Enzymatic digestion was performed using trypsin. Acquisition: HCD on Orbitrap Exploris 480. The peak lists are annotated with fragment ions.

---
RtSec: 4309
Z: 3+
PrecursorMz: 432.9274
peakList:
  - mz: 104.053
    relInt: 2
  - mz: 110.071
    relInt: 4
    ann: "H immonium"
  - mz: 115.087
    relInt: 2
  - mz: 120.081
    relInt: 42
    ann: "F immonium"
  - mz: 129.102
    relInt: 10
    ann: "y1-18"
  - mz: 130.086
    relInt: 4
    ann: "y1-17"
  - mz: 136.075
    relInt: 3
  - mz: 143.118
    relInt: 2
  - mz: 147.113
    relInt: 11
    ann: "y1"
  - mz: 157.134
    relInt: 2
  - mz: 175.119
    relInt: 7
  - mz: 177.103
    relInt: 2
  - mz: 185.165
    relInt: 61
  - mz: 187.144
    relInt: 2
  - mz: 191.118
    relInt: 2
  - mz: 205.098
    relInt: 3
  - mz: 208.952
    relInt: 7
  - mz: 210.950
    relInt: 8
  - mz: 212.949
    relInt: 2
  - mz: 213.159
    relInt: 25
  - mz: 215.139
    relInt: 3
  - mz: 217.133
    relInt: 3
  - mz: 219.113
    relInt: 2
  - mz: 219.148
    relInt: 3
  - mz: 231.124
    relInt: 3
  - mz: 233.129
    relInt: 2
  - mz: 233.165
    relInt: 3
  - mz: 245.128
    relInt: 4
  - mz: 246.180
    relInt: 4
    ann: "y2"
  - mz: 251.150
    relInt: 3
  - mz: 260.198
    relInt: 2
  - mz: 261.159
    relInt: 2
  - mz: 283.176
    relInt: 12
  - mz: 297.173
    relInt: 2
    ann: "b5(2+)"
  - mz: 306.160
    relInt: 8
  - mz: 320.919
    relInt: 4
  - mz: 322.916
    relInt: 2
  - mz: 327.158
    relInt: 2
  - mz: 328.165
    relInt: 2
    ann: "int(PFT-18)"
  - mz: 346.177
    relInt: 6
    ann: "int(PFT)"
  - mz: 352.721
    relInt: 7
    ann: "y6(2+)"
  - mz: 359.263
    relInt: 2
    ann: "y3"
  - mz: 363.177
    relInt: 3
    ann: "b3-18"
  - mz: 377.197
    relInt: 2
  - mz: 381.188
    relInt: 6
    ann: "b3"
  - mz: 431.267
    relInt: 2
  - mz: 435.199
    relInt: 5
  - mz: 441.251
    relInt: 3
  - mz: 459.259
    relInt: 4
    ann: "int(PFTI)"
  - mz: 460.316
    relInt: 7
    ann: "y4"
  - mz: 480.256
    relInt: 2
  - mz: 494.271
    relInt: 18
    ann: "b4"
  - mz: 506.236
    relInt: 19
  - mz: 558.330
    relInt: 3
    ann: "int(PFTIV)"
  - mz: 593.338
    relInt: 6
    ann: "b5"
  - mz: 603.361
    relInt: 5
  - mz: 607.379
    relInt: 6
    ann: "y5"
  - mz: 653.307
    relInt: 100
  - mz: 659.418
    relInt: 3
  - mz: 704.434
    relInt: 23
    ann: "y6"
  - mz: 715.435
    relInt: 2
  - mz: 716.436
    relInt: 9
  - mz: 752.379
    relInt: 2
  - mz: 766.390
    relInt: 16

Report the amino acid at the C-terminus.
Residue: lysine (K).

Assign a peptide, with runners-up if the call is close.
DKHLVPFTIVK
Confidence: 0.99